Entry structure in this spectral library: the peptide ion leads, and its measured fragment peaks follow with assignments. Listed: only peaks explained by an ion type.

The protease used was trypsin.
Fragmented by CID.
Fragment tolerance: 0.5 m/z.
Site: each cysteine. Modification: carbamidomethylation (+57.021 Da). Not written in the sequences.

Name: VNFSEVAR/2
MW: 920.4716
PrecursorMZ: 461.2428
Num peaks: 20
175.16 29 y1
197.09 37 b2-NH3
214.13 201 b2
246.20 999 y2
272.17 41 y5-H2O++
328.28 32 y3-NH3
474.33 260 y4
475.33 31 y4 isotope
543.28 22 y5-H2O
560.34 24 b5-NH3
561.36 432 y5
562.34 57 y5 isotope
577.35 26 b5
690.40 26 y6-H2O
708.43 771 y6
709.40 155 y6 isotope
747.40 13 b7
805.49 25 y7-NH3
822.48 77 y7
823.51 18 y7 isotope
ID confidence: 99%

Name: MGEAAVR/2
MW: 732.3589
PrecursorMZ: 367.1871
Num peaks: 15
161.10 29 a2
175.12 97 y1
189.06 174 b2
274.24 84 y2
290.13 37 a3
389.23 72 b4
416.36 414 y4
417.33 38 y4 isotope
460.24 36 b5
545.32 369 y5
546.28 51 y5 isotope
584.26 41 y6-H2O
585.26 16 y6-H2O isotope
602.37 999 y6
603.36 142 y6 isotope
ID confidence: 99%

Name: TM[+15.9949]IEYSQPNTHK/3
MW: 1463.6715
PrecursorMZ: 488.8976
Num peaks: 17
147.10 44 y1
249.05 91 b2
298.65 102 y5++
362.32 95 b6-H2O++ or b3
552.32 172 y9++
579.26 72 y5-NH3
580.37 29 y5-NH3 isotope
596.29 546 y5
597.31 186 y5 isotope
608.97 999 y10++
654.26 113 b5
682.46 89 y11++
723.29 43 b6-H2O
724.40 61 y6
725.39 36 y6 isotope
811.33 83 y7
812.43 31 y7 isotope
ID confidence: 99%

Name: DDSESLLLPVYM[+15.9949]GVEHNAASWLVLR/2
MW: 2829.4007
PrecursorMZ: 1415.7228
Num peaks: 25
500.41 96 y4
629.35 112 b6-H2O
686.52 106 y5
760.48 379 b7
761.55 103 b7 isotope
773.62 211 y6
774.49 111 y6 isotope
844.54 90 y7
873.51 242 b8
915.69 102 y8
979.76 999 y17++
1029.63 333 y9
1030.69 183 y9 isotope
1036.40 356 y18++
1092.96 207 y19++
1166.67 806 y10
1167.71 305 y10 isotope
1193.00 244 y21++
1277.76 188 y11-H2O
1451.78 671 y13
1452.78 364 y13 isotope
1598.86 255 y14
1600.00 127 y14 isotope
1761.92 356 y15
1762.86 277 y15 isotope
ID confidence: 90%

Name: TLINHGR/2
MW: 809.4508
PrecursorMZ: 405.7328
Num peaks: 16
175.10 38 y1
187.11 497 a2
215.11 278 b2
232.13 78 y2
242.27 107 y4++
281.33 106 b5-H2O++
328.15 47 b3
369.24 67 y3
466.24 81 y4-NH3
467.26 16 y4-NH3 isotope
483.23 689 y4
484.23 150 y4 isotope
579.27 108 b5
580.26 31 b5 isotope
596.31 999 y5
597.30 276 y5 isotope
ID confidence: 99%

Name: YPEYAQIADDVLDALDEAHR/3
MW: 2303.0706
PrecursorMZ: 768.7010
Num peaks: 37
383.29 184 y3
390.17 171 b3
406.36 107 y7++
463.64 74 y8++
512.18 430 y4
513.21 102 y4 isotope
520.46 184 y9++
553.29 119 b4
624.36 151 b5 or b11-H2O++
627.32 981 y5
628.31 289 y5 isotope
633.48 152 b11++
684.90 180 y12++
777.10 261 y14++
783.08 78 b14++
811.45 454 y7
812.45 200 y7 isotope
841.14 279 y15++
865.45 291 b7
876.66 718 y16++
926.45 973 y8
927.47 454 y8 isotope
936.48 144 b8
937.51 89 b8 isotope
958.23 999 y17++
1022.74 643 y18++
1023.47 294 a9
1039.50 426 y9
1040.53 292 y9 isotope
1051.62 115 b9
1052.53 85 b9 isotope
1065.81 132 b19++
1071.23 146 y19++
1166.48 511 b10
1167.50 311 b10 isotope
1265.56 342 b11
1266.68 178 b11 isotope
ID confidence: 99%